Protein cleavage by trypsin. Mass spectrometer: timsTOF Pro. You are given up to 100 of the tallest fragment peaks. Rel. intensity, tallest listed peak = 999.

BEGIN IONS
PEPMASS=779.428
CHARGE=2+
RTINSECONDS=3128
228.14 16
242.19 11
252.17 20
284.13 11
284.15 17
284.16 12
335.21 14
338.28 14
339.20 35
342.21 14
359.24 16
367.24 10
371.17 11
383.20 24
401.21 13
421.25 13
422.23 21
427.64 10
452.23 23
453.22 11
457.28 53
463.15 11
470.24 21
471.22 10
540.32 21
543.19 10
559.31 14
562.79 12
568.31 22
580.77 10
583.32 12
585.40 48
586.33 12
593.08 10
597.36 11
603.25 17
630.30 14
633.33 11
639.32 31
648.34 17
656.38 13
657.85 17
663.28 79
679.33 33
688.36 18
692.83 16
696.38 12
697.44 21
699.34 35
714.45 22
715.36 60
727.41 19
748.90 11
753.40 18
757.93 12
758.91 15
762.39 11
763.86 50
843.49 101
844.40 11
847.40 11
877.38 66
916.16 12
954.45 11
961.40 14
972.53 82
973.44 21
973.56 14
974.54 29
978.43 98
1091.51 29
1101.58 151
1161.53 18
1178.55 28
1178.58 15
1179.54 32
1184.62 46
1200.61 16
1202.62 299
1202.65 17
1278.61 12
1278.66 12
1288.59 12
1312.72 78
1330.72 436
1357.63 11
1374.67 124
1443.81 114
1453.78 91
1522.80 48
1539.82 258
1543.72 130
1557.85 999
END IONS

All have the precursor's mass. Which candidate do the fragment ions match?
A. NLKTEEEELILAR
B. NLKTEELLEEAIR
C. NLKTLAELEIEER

A. Match counts for b and y ions: 16 for A, 11 for B and 6 for C.

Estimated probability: 99%
Fragment annotation: y3 at 359.24, y5 at 585.40, y6 at 714.45, y7 at 843.49, y8 at 972.53, y9 at 1101.58, y10 at 1202.62, y11 at 1330.72, y12 at 1443.81, b2 at 228.14, b4 at 457.28, b5 at 586.33, b6 at 715.36, b7 at 844.40, b8 at 973.44, b11 at 1312.72, y3-17 at 342.21, y10-18 at 1184.62, b3-17 at 339.20, b5-18 at 568.31, b11-17^2 at 648.34, precursor at 1557.85